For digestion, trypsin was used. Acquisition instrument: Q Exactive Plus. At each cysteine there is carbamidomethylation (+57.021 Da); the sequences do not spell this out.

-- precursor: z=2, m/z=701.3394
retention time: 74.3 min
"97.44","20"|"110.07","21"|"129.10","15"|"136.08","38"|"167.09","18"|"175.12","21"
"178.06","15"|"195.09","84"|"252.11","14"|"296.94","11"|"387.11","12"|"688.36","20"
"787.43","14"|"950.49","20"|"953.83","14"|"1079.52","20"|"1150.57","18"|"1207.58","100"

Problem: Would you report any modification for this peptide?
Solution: No, none to report.

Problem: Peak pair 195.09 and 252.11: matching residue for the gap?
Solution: The gap amounts to 57.02; the matching residue is glycine (G) at residue mass 57.02.

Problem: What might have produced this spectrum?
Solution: GHGAEYVAEALER
Estimated confidence: almost certain

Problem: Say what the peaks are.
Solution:
* 110.07 = imm. H
* 136.08 = imm. Y
* 167.09 = a2
* 175.12 = y1
* 195.09 = b2
* 252.11 = b3
* 688.36 = y6
* 787.43 = y7
* 950.49 = y8
* 1079.52 = y9
* 1150.57 = y10
* 1207.58 = y11

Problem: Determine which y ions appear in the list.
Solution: y1, y6, y7, y8, y9, y10 and y11.

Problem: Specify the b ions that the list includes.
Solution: b2 and b3.

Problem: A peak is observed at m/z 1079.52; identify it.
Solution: The peak at m/z 1079.52 is y9: the last 9 residues (EYVAEALER), charge 1+.